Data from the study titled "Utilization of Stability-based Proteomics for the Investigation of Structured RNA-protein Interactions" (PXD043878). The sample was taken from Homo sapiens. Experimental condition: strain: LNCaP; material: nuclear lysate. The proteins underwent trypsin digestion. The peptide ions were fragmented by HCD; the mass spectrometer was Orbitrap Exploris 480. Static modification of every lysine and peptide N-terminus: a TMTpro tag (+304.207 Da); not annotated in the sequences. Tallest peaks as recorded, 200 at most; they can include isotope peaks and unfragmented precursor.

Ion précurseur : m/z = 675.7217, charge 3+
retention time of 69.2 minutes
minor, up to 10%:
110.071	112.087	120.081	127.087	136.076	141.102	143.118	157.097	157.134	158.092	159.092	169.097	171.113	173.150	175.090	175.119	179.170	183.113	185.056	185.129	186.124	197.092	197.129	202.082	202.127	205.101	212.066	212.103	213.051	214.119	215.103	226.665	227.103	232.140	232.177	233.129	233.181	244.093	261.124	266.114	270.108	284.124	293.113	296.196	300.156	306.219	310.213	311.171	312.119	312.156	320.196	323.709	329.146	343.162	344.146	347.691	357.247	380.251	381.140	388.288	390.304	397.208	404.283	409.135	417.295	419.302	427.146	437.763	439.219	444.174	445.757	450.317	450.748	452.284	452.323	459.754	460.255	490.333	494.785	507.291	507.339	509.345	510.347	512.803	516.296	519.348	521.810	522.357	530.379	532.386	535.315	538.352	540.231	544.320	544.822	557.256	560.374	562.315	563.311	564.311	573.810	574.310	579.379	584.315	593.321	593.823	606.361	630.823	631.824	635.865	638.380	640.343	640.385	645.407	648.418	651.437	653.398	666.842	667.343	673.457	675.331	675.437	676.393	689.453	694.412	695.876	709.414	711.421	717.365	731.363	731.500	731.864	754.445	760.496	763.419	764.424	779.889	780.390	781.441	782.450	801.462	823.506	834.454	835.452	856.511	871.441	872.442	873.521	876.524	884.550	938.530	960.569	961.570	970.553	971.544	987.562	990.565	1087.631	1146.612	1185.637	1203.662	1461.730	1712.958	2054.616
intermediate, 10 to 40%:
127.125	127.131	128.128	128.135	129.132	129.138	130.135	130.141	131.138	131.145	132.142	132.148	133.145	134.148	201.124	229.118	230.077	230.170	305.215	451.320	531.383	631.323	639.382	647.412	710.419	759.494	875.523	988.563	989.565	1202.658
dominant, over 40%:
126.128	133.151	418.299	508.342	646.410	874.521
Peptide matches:
1) ILDIDNVDLAMGK (0.99)
PTMs: only the fixed ones | Elemental formula: C77[13C]14H155N17[15N]4O27S | Monoisotopic mass: 2024.1473 Da | Share of listed intensity explained: 79% | Cleavages seen: 12 of 12 | Protein match: Mitochondrial import inner membrane translocase subunit TIM44 (TIMM44, O43615) | Location: 369-381 | Precursor neutral mass: 2024.143 Da | Order not fixed by the main ion series: none
Peak labels: reporter ion at 126.13, reporter ion at 127.13, reporter ion at 127.13, reporter ion at 128.13, reporter ion at 128.14, reporter ion at 129.13, reporter ion at 129.14, reporter ion at 130.14, reporter ion at 130.14, reporter ion at 131.14, reporter ion at 131.15, reporter ion at 132.14, reporter ion at 132.15, reporter ion at 133.15, reporter ion at 133.15, reporter ion at 134.15, LA-28 internal at 157.13, LA internal at 185.13, NV-28 internal at 186.12, LD-28 internal at 201.12, DN-28 internal at 202.08, LD-28 internal 13C at 202.13, NV internal at 214.12, VD internal at 215.10, LD internal at 229.12, DN internal at 230.08, DLA internal at 300.16, tag ion at 305.22, tag ion 13C at 306.22, y3(2+) at 320.20, DNV internal at 329.15, IDN internal at 343.16, DID internal at 344.15, a1 at 390.30, b1 at 418.30, b1 13C at 419.30, DNVD internal at 444.17, y1 at 451.32, y1 13C at 452.32, y2-18 at 490.33, y2 at 508.34, y2 13C at 509.35, y2 13C2 at 510.35, b2 at 531.38, b2 13C at 532.39, y3 at 639.38, y3 13C at 640.39, b3 at 646.41, b3 13C at 647.41, b3 13C2 at 648.42, y4 at 710.42, y4 13C at 711.42, a4 at 731.50, b4 at 759.49, b4 13C at 760.50, y5 at 823.51, b5-18 at 856.51, b5 at 874.52, b5 13C at 875.52, b5 13C2 at 876.52, y6 at 938.53, a6 at 960.57, a6 13C at 961.57, b6-18 at 970.55, b6-17 at 971.54, b6 at 988.56, b6 13C at 989.57, b6 13C2 at 990.57, b7 at 1087.63, b8-17 at 1185.64, b8 at 1202.66, b8 13C at 1203.66